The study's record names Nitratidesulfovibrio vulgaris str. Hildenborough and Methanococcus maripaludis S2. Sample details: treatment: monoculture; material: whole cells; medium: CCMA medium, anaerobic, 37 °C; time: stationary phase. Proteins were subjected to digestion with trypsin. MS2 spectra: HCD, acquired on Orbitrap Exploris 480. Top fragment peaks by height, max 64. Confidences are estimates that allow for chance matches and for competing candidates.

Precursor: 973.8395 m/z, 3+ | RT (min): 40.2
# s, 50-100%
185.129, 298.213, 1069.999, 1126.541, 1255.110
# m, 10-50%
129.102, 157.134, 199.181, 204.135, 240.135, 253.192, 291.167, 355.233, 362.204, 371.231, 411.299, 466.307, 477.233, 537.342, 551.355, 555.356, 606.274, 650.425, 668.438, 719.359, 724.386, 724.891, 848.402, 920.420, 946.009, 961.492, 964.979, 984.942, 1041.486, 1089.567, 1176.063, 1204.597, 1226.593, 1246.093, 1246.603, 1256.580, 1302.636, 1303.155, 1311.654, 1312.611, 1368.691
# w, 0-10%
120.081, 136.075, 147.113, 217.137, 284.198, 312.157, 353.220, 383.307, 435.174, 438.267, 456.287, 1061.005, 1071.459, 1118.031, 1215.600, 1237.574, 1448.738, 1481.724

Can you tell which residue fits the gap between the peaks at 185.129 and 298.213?
Observed 113.084, residue mass 113.084, matched to leucine or isoleucine (L/I).

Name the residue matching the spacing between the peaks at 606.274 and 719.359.
The residue mass of leucine or isoleucine (L/I) is 113.084, which matches the gap of 113.085.

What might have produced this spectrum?
* IAIIGTVIGLENDENYDKLEIEDASGK (prob. 0.99)

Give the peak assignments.
  147.113 y1
  204.135 y2
  291.167 y3
  362.204 y4
  477.233 y5
  606.274 y6
  719.359 y7
  848.402 y8
  961.492 y9
  1204.597 y11
  1481.724 y13
  920.420 y16(2+)
  984.942 y17(2+)
  1041.486 y18(2+)
  1069.999 y19(2+)
  1126.541 y20(2+)
  1176.063 y21(2+)
  1226.593 y22(2+)
  1255.110 y23(2+)
  1311.654 y24(2+)
  185.129 b2
  298.213 b3
  411.299 b4
  668.438 b7
  129.102 y1-H2O
  1061.005 y19-H2O(2+)
  1118.031 y20-NH3(2+)
  1246.093 y23-H2O(2+)
  1246.603 y23-NH3(2+)
  1302.636 y24-H2O(2+)
  551.355 b6-H2O
  650.425 b7-H2O
  157.134 a2
  383.307 a4
  284.198 internal IIG
  353.220 internal KLE-H2O
  355.233 internal AIIG
  371.231 internal KLE
  136.075 imm(Y)

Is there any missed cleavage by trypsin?
The peptide has 1, after K18.